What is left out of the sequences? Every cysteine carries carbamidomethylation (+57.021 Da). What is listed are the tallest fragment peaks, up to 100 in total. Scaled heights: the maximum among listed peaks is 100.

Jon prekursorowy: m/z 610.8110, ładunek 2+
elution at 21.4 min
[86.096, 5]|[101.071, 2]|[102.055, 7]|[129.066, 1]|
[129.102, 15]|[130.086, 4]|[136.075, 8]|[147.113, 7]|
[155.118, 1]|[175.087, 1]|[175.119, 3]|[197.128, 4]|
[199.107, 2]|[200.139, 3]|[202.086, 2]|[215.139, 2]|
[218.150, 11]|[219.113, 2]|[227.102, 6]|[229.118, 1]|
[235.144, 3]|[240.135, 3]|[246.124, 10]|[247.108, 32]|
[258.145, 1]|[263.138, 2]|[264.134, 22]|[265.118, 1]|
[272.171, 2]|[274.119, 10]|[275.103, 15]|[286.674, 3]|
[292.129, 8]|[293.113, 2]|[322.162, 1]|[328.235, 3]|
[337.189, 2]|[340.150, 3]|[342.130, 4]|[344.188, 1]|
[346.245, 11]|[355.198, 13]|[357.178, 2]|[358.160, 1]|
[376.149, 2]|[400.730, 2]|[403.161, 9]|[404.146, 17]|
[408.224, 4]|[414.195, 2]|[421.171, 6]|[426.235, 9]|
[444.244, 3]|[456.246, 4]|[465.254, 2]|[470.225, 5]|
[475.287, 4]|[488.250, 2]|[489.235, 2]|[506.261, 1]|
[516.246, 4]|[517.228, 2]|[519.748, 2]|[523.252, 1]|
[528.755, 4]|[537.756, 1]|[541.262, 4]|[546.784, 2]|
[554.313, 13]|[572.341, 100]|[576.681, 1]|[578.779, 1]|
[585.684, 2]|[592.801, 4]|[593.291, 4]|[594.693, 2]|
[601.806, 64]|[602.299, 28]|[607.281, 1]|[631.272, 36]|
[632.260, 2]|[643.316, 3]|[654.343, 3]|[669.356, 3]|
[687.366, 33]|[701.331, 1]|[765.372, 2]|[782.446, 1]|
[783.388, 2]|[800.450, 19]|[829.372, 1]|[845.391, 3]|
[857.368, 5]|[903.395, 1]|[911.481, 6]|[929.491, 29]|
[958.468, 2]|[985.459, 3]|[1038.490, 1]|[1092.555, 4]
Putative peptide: QYEIDPEKAK
Conf.: 0.99
Runners-up: none
Calculated monoisotopic mass: 1219.6085 Da; Precursor mass error: -0.8 ppm; Intensity explained: 80%; Protein match: Uncharacterized protein (KIW84_054628, A0A9D4WTL2); Organism: Pisum sativum; Precursor neutral mass: 1219.607 Da; Stretches of unproven order: none
Peak assignments: 572.34: y5, 601.81: parent-H2O(2+), 631.27: b5-H2O, 687.37: y6, 929.49: y8, 602.30: parent-NH3(2+), 264.13: a2, 800.45: y7, 404.15: b3-NH3, 129.10: y1-H2O, 275.10: b2-NH3, 355.20: int. PEK, 346.25: y3, 218.15: y2, 274.12: b2-H2O, 426.24: int. PEKA, 403.16: b3-H2O, 136.08: imm(Y), 292.13: b2, 147.11: y1, 102.06: imm(E), 421.17: b3, 911.48: y8-H2O, 227.10: int. PE, 857.37: b7-H2O, 86.10: imm(L/I), 470.23: int. DPEK, 456.25: y8-H2O(2+), 1092.56: y9, 528.76: b9-H2O(2+), 130.09: y1-NH3, 342.13: int. DPE, 516.25: b4-H2O, 475.29: y4, 328.24: y3-H2O, 240.14: int. EK-H2O, 340.15: int. EID-H2O, 669.36: y6-H2O, 985.46: b8-H2O, 200.14: y2-H2O, 286.67: y5(2+), 517.23: b4-NH3, 400.73: y7(2+), 546.78: y9(2+), 101.07: a1, 337.19: int. PEK-H2O, 199.11: int. PE-CO, 293.11: int. YE, 465.25: y8(2+), 632.26: b5-NH3, 265.12: int. YE-CO, 229.12: int. ID, 358.16: int. EID, 258.15: int. EK, 344.19: y6(2+), 537.76: b9(2+), 782.45: y7-H2O

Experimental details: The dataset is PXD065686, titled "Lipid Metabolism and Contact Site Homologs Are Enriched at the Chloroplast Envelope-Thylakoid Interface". Origin (species): Lathyrus oleraceus. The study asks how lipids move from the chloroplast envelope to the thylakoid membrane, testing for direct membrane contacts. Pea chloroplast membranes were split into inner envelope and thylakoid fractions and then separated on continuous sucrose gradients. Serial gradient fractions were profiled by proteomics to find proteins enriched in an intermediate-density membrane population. The sample: material: chloroplast membrane fraction; extract: sucrose gradient membrane fraction, in-gel tryptic digest. Protease: trypsin. What were the spectra measured on? Orbitrap Eclipse.